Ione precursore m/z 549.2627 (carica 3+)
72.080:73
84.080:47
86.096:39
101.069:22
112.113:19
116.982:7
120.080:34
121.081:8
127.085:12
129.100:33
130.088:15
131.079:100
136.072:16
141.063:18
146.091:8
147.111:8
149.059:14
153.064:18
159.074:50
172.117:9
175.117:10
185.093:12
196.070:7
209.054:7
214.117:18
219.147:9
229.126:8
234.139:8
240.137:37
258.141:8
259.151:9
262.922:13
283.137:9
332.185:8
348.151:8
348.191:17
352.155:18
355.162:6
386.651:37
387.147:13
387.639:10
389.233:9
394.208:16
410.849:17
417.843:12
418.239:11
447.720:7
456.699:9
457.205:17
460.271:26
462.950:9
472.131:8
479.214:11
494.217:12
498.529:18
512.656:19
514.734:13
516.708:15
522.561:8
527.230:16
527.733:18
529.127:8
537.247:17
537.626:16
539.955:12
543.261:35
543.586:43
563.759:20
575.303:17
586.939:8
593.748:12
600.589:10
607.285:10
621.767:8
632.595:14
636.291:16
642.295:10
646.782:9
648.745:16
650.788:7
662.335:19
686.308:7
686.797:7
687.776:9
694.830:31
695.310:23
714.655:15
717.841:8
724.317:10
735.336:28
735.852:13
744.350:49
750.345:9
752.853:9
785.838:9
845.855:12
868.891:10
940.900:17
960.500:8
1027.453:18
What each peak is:
y1 147.111
y4 460.271
y5 575.303
y6 662.335
y9 1027.453
y10²⁺ 563.759
y12²⁺ 694.830
y13²⁺ 744.350
b2 159.074
b3 258.141
y1-H2O 129.100
y1-NH3 130.088
y12-NH3²⁺ 686.308
y13-H2O²⁺ 735.336
y13-NH3²⁺ 735.852
b2-H2O 141.063
b3-H2O 240.137
a2 131.079
precursor-H2O³⁺ 543.261
precursor-NH3³⁺ 543.586
int TVF 348.191
Imm-V 72.080
Imm-K-NH3 84.080
Imm-L/I 86.096
Imm-F 120.080
Putative peptide: GTVFDVDVLSDIAEK plus a calcium ion in place of two protons (+37.947 Da), site not determined (highly likely)

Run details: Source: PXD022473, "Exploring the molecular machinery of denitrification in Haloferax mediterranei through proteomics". The analysed material came from Haloferax mediterranei ATCC 33500. Recorded for this sample: strain: R-4 (ATCC 33500); material: membrane fraction (detergent micelles); genotype: wild type; treatment: anaerobic with 50 mM nitrate (denitrifying); time: 6 days anaerobic incubation; medium: 20% salt water with 0.5% yeast extract; extract: Triton X-100 solubilised membrane proteins; method: reversed-phase peptide LC, positive ESI QTOF, Auto MS/MS. Cleavage enzyme: trypsin. Tandem mass spectra were obtained by CID.